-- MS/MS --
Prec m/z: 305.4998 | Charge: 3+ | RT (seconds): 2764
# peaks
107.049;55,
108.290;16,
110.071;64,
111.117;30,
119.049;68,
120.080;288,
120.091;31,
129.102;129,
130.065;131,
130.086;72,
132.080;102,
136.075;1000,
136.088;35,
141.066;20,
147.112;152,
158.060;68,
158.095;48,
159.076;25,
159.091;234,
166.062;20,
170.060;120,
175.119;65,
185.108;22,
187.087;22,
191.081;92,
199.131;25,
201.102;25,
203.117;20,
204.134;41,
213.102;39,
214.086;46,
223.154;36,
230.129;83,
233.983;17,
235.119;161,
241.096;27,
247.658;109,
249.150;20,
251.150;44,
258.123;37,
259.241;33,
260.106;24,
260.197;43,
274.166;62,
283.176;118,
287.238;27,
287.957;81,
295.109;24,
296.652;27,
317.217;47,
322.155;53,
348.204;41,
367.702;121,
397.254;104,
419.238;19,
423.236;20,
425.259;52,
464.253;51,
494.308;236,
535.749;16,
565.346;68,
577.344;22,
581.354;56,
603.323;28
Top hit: YWAPHIK [0.99]
Mods: none
Theoretical neutral mass: 913.4810 Da
Backbone bonds with an ion: 5 of 6
Observed mass: 913.478 Da
Order not fixed by the main ion series: Y1-W2
Assignments:
y1: 147.112
y2: 260.197
y3: 397.254
y3²⁺: 199.131
y4: 494.308
y4²⁺: 247.658
y5: 565.346
y5²⁺: 283.176
y1-H2O: 129.102
y1-NH3: 130.086
y6-NH3²⁺: 367.702
a2: 322.155
int(HI-CO): 223.154
int(WA-CO): 230.129
int(PH): 235.119
int(HI): 251.150
int(WA): 258.123
int(PHI): 348.204
int(APHI): 419.238
immonium H: 110.071
immonium Y: 136.075
immonium W: 159.091

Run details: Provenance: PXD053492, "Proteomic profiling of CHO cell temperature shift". The sample derives from Cricetulus griseus. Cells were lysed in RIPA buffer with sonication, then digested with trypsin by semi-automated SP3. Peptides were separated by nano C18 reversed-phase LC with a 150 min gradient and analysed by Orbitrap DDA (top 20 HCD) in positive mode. Sample conditions: strain: CHO-K1 (monoclonal antibody producing); material: cells; medium: SFM-II; treatment: temperature shift to 31 °C. Protein digestion was performed with trypsin. The spectra come from Orbitrap Eclipse, and fragmentation was by HCD.